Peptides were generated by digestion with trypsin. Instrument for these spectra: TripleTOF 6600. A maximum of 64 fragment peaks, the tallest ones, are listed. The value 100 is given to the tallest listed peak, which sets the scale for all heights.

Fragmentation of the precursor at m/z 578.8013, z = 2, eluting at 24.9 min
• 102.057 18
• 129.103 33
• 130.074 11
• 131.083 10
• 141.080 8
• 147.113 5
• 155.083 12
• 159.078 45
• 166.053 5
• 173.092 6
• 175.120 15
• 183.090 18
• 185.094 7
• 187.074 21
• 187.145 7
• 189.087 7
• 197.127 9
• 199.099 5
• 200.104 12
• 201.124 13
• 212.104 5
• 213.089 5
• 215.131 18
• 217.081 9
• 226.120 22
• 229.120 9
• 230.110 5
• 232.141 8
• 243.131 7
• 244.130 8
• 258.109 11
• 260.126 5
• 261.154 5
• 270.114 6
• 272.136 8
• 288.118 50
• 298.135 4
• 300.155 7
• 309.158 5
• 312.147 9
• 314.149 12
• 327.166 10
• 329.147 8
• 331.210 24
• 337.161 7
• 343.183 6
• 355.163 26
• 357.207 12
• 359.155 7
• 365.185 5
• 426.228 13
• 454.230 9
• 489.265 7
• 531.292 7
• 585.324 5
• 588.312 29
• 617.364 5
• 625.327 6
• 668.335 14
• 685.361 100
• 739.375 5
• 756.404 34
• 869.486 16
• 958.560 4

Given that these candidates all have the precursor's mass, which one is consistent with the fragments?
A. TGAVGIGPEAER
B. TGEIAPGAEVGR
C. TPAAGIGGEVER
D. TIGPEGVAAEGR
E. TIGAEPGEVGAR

B

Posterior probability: 0.99
Peaks accounted for:
ion	m/z
imm. E	102.057
a2	131.083
int(PG)	155.083
b2	159.078
y1	175.120
int(GE)	187.074
int(EV-CO)	201.124
int(APG)	226.120
int(EV)	229.120
y2	232.141
int(GAE)	258.109
a3	260.126
b3-H2O	270.114
b3	288.118
int(GEI)	300.155
y3	331.210
y7++	343.183
int(PGAE)	355.163
b5-H2O	454.230
y5	531.292
y6	588.312
y7-NH3	668.335
y7	685.361
y8-NH3	739.375
y8	756.404
y9	869.486
Probably mixed in: AQEVLKDLNK (2+), giving y1 147.113, b2 200.104, b3 329.147, y4 489.265, y5 617.364, y8 958.560